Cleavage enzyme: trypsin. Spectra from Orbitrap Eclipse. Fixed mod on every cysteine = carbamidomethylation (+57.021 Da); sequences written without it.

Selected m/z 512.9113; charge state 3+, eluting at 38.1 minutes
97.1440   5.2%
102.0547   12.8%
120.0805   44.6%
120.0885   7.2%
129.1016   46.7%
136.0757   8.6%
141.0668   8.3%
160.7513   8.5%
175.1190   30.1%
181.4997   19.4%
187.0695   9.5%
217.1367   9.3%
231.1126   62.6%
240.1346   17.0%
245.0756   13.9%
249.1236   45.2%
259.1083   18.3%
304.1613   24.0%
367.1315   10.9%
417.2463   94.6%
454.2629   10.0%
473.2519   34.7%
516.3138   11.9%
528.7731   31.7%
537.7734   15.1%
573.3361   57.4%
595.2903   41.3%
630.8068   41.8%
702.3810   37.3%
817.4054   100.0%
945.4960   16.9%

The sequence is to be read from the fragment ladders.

The precursor ion at m/z 512.9113 carries charge 3+, so its neutral mass is 1535.712 Da.

Start at 19.018 (water plus a proton) and follow the y series from the C-terminus:
y1 175.1190: +156.1012 = R
y2 304.1613: +129.0423 = E
y3 417.2463: +113.0850 = L/I
y4 516.3138: +99.0675 = V
y5 573.3361: +57.0223 = G
y6 702.3810: +129.0449 = E
y7 817.4054: +115.0244 = D
y8 945.4960: +128.0906 = K
Last y -> MH+ (whole peptide): 591.22 = an unassigned stretch

So far the sequence reads [591.22 Da]KDEGVLER, with masses in place of the unread parts. L = Leu or Ile.

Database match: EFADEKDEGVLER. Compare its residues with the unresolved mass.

591.22 Da is EFADE, whose residues add up to 591.218.
Peptide mass: 1535.710 Da (calculated).

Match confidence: 99%
Assigned peaks: 175.1190 is y1+, 304.1613 is y2+, 417.2463 is y3+, 516.3138 is y4+, 573.3361 is y5+, 702.3810 is y6+, 817.4054 is y7+, 945.4960 is y8+, 473.2519 is y8++, 537.7734 is y9++, 595.2903 is y10++, 630.8068 is y11++, 528.7731 is y9-H2O++, 259.1083 is b2-H2O+, 102.0547 is a1+, 249.1236 is a2+, 187.0695 is internal AD, 245.0756 is internal DE, 120.0805 is imm(F)